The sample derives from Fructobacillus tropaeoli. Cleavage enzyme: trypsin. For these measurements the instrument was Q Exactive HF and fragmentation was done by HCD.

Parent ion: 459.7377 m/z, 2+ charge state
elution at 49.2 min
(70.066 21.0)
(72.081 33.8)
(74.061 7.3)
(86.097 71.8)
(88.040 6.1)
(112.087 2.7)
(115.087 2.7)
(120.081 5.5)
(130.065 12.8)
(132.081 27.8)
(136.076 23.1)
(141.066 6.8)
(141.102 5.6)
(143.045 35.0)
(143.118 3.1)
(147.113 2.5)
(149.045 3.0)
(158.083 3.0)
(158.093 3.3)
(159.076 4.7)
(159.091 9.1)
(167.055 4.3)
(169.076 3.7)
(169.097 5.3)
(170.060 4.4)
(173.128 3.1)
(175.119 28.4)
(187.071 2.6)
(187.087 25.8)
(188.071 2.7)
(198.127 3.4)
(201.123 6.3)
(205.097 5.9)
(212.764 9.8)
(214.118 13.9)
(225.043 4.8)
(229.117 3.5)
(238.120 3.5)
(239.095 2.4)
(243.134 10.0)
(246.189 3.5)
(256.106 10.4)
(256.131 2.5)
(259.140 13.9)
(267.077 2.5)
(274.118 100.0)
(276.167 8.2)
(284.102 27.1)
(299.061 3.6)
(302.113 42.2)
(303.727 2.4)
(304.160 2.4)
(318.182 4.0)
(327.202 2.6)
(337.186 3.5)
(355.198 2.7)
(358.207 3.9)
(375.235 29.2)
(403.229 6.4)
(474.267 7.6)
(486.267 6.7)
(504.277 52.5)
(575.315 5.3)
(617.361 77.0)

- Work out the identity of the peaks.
  72.081 (Imm-V); 74.061 (Imm-T); 86.097 (Imm-L/I); 88.040 (a1); 112.087 (Imm-R-NH3); 158.093 (y1-NH3); 159.091 (Imm-W); 173.128 (internal-VT-CO); 175.119 (y1); 201.123 (internal-VT); 229.117 (internal-EV); 243.134 (internal-LE); 259.140 (y2-NH3); 274.118 (a2); 276.167 (y2); 284.102 (b2-H2O); 302.113 (b2); 358.207 (y3-NH3); 375.235 (y3); 486.267 (y4-H2O); 504.277 (y4); 617.361 (y5)

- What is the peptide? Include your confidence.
  DWLEVTR, 99%